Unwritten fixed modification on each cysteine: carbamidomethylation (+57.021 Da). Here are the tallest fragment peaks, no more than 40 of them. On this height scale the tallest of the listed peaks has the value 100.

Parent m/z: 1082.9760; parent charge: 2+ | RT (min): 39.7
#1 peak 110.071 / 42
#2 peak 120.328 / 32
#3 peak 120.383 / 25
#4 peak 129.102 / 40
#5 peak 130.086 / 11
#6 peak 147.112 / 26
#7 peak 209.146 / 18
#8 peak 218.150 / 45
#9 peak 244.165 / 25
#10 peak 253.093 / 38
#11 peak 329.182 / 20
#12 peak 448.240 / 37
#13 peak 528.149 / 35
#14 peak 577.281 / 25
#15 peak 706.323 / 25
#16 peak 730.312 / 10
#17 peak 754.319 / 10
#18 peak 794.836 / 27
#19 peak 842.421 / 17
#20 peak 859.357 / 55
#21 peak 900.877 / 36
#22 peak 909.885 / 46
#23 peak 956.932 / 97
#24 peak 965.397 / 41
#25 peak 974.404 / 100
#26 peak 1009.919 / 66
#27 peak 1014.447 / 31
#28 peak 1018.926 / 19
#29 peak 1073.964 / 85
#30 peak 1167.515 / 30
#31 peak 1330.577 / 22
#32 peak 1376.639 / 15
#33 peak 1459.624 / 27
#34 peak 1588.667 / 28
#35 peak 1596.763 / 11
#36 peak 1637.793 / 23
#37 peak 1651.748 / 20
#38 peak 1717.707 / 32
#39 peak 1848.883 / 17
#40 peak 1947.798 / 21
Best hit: HDCDLLREQYEEETEAK
Confidence: 99%
Molecular formula: C89H137N25O36S
Cleavages seen: 12 of 16
Order taken from the database: C3-D4, R7-Q9
Identified fragments: 147.112 -> y1, 218.150 -> y2, 448.240 -> y4, 577.281 -> y5, 706.323 -> y6, 1637.793 -> y13, 956.932 -> y15++, 1014.447 -> y16++, 253.093 -> b2, 528.149 -> b4, 754.319 -> b6, 1167.515 -> b9, 1330.577 -> b10, 1459.624 -> b11, 730.312 -> b11++, 1588.667 -> b12, 794.836 -> b12++, 1717.707 -> b13, 859.357 -> b13++, 909.885 -> b14++, 1947.798 -> b15, 974.404 -> b15++, 1009.919 -> b16++, 129.102 -> y1-H2O, 130.086 -> y1-NH3, 329.182 -> y3-H2O, 900.877 -> b14-H2O++, 965.397 -> b15-H2O++, 1073.964 -> prec-H2O++, 110.071 -> immonium H

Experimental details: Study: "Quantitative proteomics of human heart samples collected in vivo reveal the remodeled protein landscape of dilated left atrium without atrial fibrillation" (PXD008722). Sample organism: Homo sapiens. Conditions of this sample: material: right atrium biopsy; clinical group: mitral valve regurgitation; fraction: 6. Digestion enzyme: trypsin. The instrument was Q Exactive, and the fragmentation method was HCD.